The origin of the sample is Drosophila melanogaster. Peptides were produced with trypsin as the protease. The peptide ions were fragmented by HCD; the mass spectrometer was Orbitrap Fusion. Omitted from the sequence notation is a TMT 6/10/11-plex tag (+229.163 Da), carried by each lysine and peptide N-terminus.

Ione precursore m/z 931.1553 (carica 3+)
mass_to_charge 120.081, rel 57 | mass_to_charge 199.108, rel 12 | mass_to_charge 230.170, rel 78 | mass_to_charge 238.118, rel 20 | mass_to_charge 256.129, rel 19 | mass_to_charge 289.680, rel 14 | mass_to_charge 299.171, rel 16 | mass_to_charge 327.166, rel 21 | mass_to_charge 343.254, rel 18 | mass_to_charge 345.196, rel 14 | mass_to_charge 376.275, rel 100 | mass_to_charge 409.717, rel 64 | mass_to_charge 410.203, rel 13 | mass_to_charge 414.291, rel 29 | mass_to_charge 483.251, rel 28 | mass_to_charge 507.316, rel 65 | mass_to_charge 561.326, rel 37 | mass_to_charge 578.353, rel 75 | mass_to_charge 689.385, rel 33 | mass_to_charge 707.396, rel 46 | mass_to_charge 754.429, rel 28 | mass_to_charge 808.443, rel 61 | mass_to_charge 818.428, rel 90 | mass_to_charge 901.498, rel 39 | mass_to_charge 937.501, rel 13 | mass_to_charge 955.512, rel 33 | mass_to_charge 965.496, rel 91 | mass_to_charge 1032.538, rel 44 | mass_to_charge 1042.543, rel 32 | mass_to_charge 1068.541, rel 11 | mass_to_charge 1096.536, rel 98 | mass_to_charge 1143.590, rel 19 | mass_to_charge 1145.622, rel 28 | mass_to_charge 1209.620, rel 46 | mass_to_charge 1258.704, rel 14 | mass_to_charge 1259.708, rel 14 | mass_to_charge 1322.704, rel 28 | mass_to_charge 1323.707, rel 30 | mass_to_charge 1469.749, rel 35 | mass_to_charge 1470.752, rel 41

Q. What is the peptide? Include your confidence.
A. {"LAM(+15.99)QEFMILPTGATSFTEAMK": "99%"}

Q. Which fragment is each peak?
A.
  376.275 y1
  507.316 y2
  578.353 y3
  289.680 y3^2
  707.396 y4
  808.443 y5
  955.512 y6
  1042.543 y7
  1143.590 y8
  1469.749 y12
  343.254 b1
  414.291 b2
  561.326 b3
  689.385 b4
  818.428 b5
  965.496 b6
  1096.536 b7
  1209.620 b8
  1322.704 b9
  345.196 y4-H2O^2
  937.501 y6-H2O
  754.429 b5-CH4SO
  901.498 b6-CH4SO
  1032.538 b7-CH4SO
  1145.622 b8-CH4SO
  1258.704 b9-CH4SO
  1068.541 a7
  199.108 PT internal
  238.118 PTG-H2O internal
  256.129 PTG internal
  327.166 PTGA internal
  120.081 imm(F)
  230.170 whole tag
  1259.708 b9-CH4SO M+1
  1323.707 b9 M+1
  1470.752 y12 M+1

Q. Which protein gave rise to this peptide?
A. Enolase (Eno, P15007), residues 230 to 250.

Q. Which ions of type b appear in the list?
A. b1, b2, b3, b4, b5, b6, b7, b8 and b9.